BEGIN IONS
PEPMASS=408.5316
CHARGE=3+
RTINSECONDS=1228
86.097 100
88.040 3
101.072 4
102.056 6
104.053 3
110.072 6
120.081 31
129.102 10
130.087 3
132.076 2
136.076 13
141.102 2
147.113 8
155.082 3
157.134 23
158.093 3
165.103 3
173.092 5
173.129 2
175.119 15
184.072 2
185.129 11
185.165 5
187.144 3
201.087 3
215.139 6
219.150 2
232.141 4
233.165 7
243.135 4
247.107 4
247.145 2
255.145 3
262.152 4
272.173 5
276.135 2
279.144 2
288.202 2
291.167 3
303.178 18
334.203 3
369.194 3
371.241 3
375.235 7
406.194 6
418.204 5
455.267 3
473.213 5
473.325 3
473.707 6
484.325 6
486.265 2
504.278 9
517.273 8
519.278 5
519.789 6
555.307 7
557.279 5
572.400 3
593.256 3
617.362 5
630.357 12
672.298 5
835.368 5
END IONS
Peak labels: 175.119 y1+ +R; 232.141 y2+ +G; 369.194 y3+ +H; 557.279 y5+ +ST; 279.144 y5++; 672.298 y6+ +D; 835.368 y7+ +Y; 158.093 y1-NH3+; 473.213 y8-H2O++; 473.707 y8-NH3++; 233.165 a2+; 276.135 internal-FQ; 86.097 L/I immonium; 88.040 D immonium; 101.072 Q immonium; 110.072 H immonium; 120.081 F immonium; 136.076 Y immonium
Assignment: LFQYDSTHGR
Confidence: fair, 70%
Neutral mass: 1222.573 Da

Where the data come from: Peptides were generated by digestion with trypsin. MS/MS fragmentation: HCD.